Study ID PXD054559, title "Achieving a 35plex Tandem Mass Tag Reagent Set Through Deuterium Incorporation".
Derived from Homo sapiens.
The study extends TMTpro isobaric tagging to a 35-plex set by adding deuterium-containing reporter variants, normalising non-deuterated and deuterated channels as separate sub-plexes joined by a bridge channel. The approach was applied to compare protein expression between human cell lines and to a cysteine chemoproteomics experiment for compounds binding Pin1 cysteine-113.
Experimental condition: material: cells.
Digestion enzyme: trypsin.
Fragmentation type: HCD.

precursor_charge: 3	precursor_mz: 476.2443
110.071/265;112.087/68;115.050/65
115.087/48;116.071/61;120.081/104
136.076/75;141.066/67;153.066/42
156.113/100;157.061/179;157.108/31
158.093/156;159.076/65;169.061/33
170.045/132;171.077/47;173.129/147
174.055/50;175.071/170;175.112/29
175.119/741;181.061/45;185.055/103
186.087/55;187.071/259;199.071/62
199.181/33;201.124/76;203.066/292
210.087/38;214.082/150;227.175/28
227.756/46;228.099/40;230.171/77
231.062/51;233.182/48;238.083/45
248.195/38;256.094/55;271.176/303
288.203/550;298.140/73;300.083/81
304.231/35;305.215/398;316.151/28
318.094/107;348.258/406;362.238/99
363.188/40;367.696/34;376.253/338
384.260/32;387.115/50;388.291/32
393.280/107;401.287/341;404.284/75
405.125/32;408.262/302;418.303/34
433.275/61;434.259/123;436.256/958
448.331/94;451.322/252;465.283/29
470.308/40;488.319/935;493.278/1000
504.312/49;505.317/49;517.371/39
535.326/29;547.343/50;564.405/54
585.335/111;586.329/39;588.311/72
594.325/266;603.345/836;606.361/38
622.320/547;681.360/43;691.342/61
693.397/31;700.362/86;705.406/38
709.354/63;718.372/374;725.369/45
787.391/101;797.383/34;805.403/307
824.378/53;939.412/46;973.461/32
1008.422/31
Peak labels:
  175.119 y_1
  288.203 y_2
  401.287 y_3
  488.319 y_4
  603.345 y_5
  718.372 y_6
  805.403 y_7
  436.256 b_1
  493.278 b_2
  622.320 b_3
  709.354 b_4
  824.378 b_5
  939.412 b_6
  157.108 y_1-H2O
  158.093 y_1-NH3
  271.176 y_2-NH3
  384.260 y_3-NH3
  470.308 y_4-H2O
  585.335 y_5-H2O
  700.362 y_6-H2O
  787.391 y_7-H2O
  973.461 y_9-H2O
  691.342 b_4-H2O
  1008.422 b_7-H2O
  408.262 a_1
  465.283 a_2
  594.325 a_3
  681.360 a_4
  159.076 GE-CO internal
  169.061 GE-H2O internal
  173.129 SI-CO internal
  175.071 SD-CO internal
  185.055 SD-H2O internal
  187.071 GE internal
  199.181 IL-CO internal
  201.124 SI internal
  203.066 SD internal
  227.175 IL internal
  231.062 DD internal
  298.140 DSI-H2O internal
  300.083 SDD-H2O internal
  316.151 DSI internal
  318.094 SDD internal
  405.125 SDDS internal
  112.087 R-NH3 immonium
  305.215 tag ion
Leading candidate: [+304.2071]-MGESDDSILR
Conf.: near certain
Share of listed intensity explained: 71%
Cleavages seen: 9 of 9
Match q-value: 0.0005
Taxon: Homo sapiens